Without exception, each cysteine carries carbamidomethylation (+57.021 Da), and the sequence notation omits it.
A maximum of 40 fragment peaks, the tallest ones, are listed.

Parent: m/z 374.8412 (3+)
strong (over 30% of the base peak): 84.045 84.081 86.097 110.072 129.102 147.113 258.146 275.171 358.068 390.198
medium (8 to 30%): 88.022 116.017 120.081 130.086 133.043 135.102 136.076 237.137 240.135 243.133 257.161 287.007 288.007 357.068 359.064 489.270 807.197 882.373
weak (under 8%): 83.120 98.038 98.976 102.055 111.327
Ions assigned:
147.11 → y1
275.17 → y2
390.20 → y3
489.27 → y4
258.15 → b3
129.10 → y1-H2O
130.09 → y1-NH3
257.16 → y2-H2O
240.14 → b3-H2O
243.13 → int(LE)
84.05 → immonium E-H2O
84.08 → immonium K-NH3
86.10 → immonium L/I
102.06 → immonium E
133.04 → immonium C(cam)
First choice: GSLESCVDQK [0.99]
Formula: C44H75N13O19S
Monoisotopic mass: 1121.5023 Da
Backbone bonds with an ion: 5 of 9
Precursor neutral mass: 1121.502 Da
Stretches of unproven order: G1-L3, E4-C6

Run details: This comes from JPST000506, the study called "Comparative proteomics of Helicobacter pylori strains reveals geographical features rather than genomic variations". Proteins were subjected to digestion with trypsin.